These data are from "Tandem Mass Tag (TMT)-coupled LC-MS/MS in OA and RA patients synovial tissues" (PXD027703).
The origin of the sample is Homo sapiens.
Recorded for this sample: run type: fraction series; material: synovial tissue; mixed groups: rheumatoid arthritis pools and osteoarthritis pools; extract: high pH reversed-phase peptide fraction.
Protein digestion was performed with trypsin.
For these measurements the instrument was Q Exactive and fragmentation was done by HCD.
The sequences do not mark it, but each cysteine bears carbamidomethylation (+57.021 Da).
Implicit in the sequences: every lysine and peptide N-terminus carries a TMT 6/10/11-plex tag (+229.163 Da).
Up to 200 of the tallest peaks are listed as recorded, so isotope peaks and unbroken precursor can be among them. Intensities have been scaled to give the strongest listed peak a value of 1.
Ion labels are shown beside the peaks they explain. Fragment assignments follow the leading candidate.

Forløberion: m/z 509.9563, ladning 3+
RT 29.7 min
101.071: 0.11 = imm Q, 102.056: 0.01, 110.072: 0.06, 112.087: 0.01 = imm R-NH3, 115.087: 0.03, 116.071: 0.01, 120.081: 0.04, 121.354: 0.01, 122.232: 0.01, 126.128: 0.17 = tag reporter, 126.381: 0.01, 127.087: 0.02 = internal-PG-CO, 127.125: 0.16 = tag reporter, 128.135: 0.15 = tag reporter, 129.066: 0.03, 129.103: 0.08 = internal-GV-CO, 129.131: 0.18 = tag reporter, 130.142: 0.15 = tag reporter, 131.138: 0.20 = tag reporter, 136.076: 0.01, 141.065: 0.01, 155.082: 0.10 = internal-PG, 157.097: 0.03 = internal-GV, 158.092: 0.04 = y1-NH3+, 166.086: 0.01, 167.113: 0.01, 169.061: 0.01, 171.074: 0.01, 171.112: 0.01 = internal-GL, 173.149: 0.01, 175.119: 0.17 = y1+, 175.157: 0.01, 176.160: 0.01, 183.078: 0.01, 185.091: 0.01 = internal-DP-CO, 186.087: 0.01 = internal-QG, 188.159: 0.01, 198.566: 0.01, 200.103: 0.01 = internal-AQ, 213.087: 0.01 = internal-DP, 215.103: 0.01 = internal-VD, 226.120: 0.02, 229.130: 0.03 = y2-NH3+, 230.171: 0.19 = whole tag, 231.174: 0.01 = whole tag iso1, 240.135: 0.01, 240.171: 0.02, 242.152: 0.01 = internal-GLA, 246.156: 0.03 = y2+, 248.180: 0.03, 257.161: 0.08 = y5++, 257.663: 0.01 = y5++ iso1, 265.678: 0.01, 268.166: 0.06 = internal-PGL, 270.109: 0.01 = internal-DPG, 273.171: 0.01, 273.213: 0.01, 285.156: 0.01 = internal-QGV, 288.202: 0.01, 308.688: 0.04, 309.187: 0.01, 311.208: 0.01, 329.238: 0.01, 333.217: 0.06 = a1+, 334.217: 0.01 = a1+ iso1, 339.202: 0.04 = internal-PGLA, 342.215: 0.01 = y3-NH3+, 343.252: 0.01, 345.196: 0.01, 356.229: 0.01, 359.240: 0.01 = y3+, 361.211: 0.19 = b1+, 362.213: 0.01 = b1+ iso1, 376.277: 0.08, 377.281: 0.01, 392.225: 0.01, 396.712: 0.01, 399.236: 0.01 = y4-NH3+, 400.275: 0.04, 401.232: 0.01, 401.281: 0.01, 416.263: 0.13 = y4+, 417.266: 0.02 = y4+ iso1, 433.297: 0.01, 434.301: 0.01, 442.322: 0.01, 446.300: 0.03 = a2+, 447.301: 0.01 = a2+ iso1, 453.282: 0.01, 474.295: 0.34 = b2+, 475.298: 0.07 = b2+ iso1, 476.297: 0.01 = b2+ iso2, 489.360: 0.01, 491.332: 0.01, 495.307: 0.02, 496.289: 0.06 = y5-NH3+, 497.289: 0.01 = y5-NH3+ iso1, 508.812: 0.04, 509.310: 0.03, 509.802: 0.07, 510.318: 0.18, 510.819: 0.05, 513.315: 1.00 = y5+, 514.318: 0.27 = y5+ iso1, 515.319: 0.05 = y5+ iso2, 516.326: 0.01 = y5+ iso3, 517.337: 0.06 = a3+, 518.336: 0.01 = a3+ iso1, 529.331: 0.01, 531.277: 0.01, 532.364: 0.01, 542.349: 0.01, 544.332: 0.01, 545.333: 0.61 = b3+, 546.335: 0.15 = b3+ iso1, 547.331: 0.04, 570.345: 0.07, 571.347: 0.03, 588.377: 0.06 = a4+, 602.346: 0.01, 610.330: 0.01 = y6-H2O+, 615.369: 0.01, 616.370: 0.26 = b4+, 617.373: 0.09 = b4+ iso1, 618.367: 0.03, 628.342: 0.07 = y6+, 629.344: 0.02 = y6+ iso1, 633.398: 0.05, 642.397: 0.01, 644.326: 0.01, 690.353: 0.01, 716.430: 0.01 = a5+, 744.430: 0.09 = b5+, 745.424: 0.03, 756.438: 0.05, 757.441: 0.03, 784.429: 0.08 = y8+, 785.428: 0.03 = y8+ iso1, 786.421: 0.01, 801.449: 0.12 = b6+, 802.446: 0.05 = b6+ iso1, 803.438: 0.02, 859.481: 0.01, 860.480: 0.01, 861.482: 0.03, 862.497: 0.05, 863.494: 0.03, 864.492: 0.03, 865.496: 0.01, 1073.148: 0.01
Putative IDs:
- MLAAQGVDPGLAR, confident
Elemental formula: C63[13C]4H115N18[15N]O19S
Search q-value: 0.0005
From protein: Thymidine phosphorylase (TYMP, P19971)
Protein positions: 346-358
Protein's organism: Homo sapiens
Measured neutral mass: 1526.847 Da
Order not shown by the fragments: none